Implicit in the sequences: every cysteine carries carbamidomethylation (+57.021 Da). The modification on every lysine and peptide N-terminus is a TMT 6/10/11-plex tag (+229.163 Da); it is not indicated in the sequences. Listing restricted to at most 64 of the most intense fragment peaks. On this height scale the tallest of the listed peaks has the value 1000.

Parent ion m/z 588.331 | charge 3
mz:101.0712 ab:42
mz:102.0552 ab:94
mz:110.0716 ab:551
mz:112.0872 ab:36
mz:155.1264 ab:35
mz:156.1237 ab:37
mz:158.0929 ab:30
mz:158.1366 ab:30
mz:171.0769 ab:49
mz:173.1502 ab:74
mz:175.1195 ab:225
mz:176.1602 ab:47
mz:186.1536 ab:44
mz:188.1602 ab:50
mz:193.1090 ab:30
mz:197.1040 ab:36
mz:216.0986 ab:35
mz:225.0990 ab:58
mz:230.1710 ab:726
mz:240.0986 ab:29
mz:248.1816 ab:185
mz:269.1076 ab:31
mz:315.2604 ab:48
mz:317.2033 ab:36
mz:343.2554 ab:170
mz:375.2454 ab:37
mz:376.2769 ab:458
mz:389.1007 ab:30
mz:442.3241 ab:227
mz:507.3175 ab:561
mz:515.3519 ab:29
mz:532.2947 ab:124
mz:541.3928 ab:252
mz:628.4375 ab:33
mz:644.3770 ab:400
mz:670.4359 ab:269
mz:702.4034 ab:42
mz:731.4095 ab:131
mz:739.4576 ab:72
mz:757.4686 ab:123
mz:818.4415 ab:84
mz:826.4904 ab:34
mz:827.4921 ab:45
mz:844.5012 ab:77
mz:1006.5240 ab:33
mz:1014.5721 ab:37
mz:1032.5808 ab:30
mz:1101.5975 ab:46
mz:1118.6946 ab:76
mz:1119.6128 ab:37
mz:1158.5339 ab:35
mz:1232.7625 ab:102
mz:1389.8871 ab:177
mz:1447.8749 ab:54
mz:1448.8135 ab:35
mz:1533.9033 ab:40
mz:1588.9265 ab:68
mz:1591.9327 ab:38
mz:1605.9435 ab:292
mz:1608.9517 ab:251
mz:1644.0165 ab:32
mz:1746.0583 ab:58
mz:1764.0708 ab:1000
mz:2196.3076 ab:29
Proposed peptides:
* LVVESSTSSHMK [0.99]
Share of listed intensity explained: 56%
Backbone bonds with an ion: 11 of 11
From protein: Rapamycin-insensitive companion of mTOR (RICTOR, Q6R327)
Position in protein: 1203-1214
Species: Homo sapiens
Measured neutral mass: 1761.971 Da
Order taken from the database: none
Assignments: 102.0552 E immonium, 110.0716 H immonium, 197.1040 SH-CO internal, 225.0990 SH internal, 230.1710 cleaved tag, 269.1076 HM internal, 315.2604 a1, 343.2554 b1, 376.2769 y1, 442.3241 b2, 507.3175 y2, 541.3928 b3, 644.3770 y3, 670.4359 b4, 731.4095 y4, 739.4576 b5-H2O, 757.4686 b5, 818.4415 y5, 826.4904 b6-H2O, 844.5012 b6, 1006.5240 y7, 1014.5721 b8-H2O, 1032.5808 b8, 1101.5975 b9-H2O, 1119.6128 b9

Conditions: The sample originates from Homo sapiens. Sample conditions: strain: iPSC line with NKX2-1 GFP and SFTPC tdTomato reporters; material: iPSC-derived alveolar epithelial type 2 cells; genotype: doxycycline-inducible KRAS G12D in AAVS1; extract: whole proteome; tmt mix: doxycycline vs vehicle. Proteins were subjected to digestion with trypsin. The data come from Q Exactive HF-X. Peaks come from MaxQuant's processed lists, in which most multiply charged fragments are given as 1+.